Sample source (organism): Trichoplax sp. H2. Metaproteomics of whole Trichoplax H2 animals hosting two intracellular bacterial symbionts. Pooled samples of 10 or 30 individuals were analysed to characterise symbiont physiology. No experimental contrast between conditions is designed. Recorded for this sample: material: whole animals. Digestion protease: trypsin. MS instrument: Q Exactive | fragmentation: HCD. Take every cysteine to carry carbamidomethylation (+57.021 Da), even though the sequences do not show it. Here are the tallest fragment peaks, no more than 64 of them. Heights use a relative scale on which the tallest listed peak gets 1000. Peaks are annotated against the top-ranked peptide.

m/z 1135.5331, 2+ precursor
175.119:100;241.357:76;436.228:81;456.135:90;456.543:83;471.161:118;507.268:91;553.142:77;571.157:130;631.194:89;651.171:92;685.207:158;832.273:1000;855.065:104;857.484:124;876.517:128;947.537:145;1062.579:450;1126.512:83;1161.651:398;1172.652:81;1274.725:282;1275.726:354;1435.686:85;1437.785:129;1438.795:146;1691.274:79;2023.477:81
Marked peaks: 1062.579 [y10]; 947.537 [y9]; 175.119 [y1]; 507.268 [y5]; 1126.512 [prec-H2O^2+]; 436.228 [y4]
Proposed peptides:
1. DGCLNYIEENDEVLVAGFGR (90%)
Formula: C97H148N26O35S
Monoisotopic mass: 2269.0321 Da
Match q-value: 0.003